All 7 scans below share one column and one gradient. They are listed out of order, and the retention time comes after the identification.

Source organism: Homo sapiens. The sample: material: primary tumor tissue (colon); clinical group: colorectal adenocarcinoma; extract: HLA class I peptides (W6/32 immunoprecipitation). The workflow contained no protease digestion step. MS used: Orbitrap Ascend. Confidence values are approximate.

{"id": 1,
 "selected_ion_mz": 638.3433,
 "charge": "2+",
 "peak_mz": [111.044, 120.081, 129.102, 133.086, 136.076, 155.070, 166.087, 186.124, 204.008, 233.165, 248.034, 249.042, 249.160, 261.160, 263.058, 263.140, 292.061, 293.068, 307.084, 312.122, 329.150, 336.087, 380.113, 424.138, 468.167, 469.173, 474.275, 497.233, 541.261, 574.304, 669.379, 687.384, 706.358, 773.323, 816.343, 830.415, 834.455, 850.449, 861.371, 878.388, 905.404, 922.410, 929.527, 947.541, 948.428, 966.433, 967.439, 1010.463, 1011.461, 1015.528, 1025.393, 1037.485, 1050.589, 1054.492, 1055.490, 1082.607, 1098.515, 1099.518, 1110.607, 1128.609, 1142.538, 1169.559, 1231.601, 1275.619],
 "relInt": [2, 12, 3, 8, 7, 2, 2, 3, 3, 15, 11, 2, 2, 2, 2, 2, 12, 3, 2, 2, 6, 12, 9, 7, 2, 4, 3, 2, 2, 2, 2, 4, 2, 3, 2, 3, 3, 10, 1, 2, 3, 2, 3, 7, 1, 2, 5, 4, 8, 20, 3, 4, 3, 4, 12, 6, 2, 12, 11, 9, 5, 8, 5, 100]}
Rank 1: FLGKEMKLYF
Reliability: 99%
Also possible: none in contention
Peaks accounted for:
y8	1015.528
a2	233.165
imm. F	120.081
b9	1110.607
y9	1128.609
b8	947.541
imm. Y	136.076
a9	1082.607
y2	329.150
b7	834.455
b8++	474.275
y6	830.415
b8-H2O	929.527
b2	261.160
b6	706.358
y1	166.087
Eluted at 96.5 min

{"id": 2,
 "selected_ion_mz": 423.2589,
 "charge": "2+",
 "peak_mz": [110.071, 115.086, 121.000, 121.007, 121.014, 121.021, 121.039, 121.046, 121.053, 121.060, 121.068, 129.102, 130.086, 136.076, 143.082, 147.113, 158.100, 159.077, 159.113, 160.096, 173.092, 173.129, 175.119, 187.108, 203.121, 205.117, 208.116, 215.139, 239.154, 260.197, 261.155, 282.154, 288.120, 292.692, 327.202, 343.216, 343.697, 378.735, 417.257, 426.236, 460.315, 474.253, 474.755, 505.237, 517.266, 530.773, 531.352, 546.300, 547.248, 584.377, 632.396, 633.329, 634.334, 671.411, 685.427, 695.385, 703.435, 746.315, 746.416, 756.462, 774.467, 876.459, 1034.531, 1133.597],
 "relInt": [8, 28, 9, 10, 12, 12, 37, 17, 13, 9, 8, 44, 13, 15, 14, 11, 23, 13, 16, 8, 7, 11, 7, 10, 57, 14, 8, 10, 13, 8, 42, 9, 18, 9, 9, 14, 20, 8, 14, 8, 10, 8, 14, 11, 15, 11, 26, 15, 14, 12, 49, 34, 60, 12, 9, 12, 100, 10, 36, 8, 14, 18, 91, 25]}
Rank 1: AAATATVLK
Reliability: 99%
Also possible: none in contention
Peaks accounted for:
y7	703.435
y6	632.396
y1-H2O	129.102
a2	115.086
y5	531.352
y8	774.467
b2	143.082
y7-H2O++	343.216
y1-NH3	130.086
y1	147.113
y4	460.315
y7-H2O	685.427
y8-H2O	756.462
y8-H2O++	378.735
y2	260.197
Probable co-eluting peptide: MVSAEISENRK (3+), giving y3 417.257, y4 546.300, y5 633.329, y6 746.416
Eluted at 29.2 min

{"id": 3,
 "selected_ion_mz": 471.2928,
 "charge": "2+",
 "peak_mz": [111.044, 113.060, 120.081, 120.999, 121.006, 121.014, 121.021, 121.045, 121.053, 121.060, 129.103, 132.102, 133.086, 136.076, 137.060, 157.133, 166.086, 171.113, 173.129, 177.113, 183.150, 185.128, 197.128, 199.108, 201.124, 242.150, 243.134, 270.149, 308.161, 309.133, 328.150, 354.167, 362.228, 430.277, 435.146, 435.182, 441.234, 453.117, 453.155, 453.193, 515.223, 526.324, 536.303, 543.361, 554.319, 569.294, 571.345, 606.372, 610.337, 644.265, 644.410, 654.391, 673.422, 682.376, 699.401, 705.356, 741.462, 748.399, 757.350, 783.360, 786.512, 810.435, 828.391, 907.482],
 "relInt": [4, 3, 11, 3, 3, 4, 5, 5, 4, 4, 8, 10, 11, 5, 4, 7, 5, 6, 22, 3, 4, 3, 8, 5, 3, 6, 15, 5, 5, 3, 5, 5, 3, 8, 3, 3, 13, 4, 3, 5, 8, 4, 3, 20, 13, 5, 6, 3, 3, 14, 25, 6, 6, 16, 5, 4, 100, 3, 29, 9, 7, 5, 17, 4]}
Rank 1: SLPTLARAL
Reliability: 99%
Also possible: none in contention
Peaks accounted for:
y7	741.462
y6	644.410
a2	173.129
y5	543.361
y1	132.102
y4	430.277
y7-H2O++	362.228
b2	201.124
y2-H2O	185.128
Eluted at 81.5 min

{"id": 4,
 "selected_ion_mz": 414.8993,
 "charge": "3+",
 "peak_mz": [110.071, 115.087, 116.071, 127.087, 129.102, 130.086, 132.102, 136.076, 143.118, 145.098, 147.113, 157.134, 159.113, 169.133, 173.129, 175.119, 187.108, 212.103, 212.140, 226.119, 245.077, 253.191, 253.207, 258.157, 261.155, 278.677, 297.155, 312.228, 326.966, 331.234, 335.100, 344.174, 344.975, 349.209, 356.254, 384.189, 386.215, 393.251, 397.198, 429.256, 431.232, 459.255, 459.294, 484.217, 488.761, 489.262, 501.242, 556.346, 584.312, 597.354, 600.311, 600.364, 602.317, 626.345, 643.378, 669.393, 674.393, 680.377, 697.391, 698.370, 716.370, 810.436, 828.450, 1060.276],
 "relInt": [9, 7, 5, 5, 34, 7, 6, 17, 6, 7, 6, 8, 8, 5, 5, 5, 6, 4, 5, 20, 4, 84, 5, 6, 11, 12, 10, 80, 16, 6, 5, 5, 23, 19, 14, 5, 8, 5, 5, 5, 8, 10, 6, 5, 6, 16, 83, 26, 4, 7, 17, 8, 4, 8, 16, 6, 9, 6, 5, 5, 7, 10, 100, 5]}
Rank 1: RTQDVSPQALK
Reliability: 99%
Also possible: none in contention
Peaks accounted for:
b4	501.242
y1-H2O	129.102
y5	556.346
b5	600.311
y6	643.378
y5++	278.677
PQA internal	297.155
b3	386.215
y1-NH3	130.086
y3	331.234
y1	147.113
b2	258.157
y4	459.294
b7-NH3++	384.189
b6++	344.174
b4-NH3	484.217
Eluted at 28.9 min

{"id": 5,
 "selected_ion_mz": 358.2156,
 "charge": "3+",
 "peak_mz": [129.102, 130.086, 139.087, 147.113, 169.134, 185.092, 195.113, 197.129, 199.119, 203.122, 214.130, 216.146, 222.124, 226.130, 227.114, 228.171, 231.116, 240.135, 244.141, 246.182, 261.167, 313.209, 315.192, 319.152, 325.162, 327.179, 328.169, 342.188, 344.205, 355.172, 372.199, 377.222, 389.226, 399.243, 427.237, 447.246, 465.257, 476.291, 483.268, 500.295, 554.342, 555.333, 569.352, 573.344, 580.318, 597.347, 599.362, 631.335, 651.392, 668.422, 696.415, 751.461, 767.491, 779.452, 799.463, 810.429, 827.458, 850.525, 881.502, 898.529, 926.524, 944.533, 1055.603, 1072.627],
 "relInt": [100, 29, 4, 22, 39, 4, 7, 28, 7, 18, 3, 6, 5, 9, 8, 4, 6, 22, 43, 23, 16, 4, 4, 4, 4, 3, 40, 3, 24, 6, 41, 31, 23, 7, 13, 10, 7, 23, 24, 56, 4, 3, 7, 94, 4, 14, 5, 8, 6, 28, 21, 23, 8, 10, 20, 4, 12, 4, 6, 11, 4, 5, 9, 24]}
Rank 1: RSQKPVMVK
Reliability: 99%
Also possible: none in contention
Peaks accounted for:
y1-H2O	129.102
y5	573.344
b4	500.295
b2	244.141
b3	372.199
PVM internal	328.169
PV-CO internal	169.134
y3	377.222
y1-NH3	130.086
PV internal	197.129
a6	668.422
precursor	1072.627
b4-NH3	483.268
a3	344.205
y4	476.291
y2	246.182
y1	147.113
b6	696.415
a7	799.463
VM-CO internal	203.122
b5	597.347
PVMV internal	427.237
b7	827.458
a8	898.529
b2-H2O	226.130
b2-NH3	227.114
a5	569.352
VM internal	231.116
a2	216.146
b3-NH3	355.172
b7-NH3	810.429
b5-NH3	580.318
y2-H2O	228.171
b8	926.524
Eluted at 12.5 min

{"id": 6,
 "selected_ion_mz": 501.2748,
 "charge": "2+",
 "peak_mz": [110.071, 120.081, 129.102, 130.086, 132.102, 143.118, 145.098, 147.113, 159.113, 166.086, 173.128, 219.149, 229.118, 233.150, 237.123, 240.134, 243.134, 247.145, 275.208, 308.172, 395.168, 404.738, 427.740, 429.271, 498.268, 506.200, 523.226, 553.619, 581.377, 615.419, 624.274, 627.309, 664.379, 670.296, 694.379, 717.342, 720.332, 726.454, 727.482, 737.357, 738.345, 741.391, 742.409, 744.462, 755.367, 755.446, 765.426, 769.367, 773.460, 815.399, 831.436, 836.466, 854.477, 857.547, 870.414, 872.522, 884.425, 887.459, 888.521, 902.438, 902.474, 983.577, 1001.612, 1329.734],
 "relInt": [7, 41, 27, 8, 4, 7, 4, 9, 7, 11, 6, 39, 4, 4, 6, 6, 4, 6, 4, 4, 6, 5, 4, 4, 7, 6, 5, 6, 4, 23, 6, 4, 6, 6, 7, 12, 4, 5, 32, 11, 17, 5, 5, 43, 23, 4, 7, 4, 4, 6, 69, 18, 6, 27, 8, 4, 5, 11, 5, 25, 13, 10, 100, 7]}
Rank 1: VAHDKITAF
Reliability: 99%
Also possible: none in contention
Peaks accounted for:
y7	831.436
imm. F	120.081
b8	836.466
y8	902.474
y1	166.086
y6	694.379
b7	765.426
a2	143.118
imm. H	110.071
b6	664.379
y2	237.123
b3	308.172
Eluted at 43.6 min

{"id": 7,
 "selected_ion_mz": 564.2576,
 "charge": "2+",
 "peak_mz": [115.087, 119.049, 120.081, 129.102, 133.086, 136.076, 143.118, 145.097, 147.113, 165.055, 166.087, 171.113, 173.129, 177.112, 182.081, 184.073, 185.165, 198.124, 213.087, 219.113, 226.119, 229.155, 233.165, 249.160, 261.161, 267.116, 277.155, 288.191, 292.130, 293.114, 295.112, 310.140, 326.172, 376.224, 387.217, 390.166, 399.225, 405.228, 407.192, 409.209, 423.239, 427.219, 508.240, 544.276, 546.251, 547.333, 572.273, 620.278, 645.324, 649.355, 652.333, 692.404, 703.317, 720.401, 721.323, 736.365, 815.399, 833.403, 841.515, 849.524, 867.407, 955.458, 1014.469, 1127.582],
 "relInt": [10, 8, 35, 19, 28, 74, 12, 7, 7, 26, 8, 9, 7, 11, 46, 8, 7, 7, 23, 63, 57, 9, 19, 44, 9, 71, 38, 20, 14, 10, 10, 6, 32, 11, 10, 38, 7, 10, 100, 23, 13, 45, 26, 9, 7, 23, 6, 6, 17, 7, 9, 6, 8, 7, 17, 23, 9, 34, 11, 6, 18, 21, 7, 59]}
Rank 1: YMPDLTPQY
Reliability: 99%
Also possible: none in contention
Peaks accounted for:
y3	407.192
imm. Y	136.076
a2	267.116
y1	182.081
PDLT internal	427.219
y3-NH3	390.166
y7	833.403
PDL internal	326.172
y4	508.240
b6	721.323
y2-H2O	292.130
y2-NH3	293.114
b2	295.112
PDLTPQ internal	652.333
y7-H2O	815.399
b6-H2O	703.317
b5	620.278
y2	310.140
Eluted at 84.0 min